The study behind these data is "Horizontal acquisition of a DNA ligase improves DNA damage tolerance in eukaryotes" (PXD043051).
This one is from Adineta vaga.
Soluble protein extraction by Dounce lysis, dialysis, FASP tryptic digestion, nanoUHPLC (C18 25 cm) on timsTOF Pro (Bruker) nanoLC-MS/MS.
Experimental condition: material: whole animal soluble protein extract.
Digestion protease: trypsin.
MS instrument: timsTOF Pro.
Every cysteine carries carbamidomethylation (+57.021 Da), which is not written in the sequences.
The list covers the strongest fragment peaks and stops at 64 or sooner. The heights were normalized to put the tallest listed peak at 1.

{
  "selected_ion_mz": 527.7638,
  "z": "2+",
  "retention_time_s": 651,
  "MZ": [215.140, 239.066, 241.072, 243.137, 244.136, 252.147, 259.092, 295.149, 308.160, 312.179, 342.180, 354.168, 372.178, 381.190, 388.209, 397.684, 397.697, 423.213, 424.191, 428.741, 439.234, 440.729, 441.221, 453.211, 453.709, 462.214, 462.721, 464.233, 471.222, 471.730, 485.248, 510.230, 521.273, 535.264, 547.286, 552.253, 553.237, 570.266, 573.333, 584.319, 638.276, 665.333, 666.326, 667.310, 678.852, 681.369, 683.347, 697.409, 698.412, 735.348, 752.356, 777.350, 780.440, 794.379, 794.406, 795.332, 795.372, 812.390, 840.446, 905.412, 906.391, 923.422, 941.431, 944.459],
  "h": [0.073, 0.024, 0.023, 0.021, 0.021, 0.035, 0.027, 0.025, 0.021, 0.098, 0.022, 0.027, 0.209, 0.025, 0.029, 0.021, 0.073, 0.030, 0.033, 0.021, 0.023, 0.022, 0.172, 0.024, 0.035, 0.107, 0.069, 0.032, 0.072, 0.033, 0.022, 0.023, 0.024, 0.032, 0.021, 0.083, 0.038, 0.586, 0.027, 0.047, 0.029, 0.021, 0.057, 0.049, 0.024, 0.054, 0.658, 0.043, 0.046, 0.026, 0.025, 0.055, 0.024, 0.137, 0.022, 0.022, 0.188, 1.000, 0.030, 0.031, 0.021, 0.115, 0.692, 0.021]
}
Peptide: IEELEEHR
Estimated confidence: 0.99
Not ruled out: none in contention
Mass error: +3.8 ppm
Share of listed intensity explained: 80%
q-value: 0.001
Matched peaks: a2 (215.140), b2 (243.137), int. EE (259.092), y2-NH3 (295.149), y2 (312.179), y5++ (342.180), b3-H2O (354.168), b3 (372.178), y6-H2O++ (397.697), y3-H2O (423.213), y3-NH3 (424.191), y3 (441.221), y7-H2O++ (462.214), y7++ (471.222), y4-H2O (552.253), y4-NH3 (553.237), y4 (570.266), y5-H2O (665.333), y5-NH3 (666.326), y5 (683.347), y6-H2O (794.379), y6-NH3 (795.372), y6 (812.390), y7-H2O (923.422), y7 (941.431)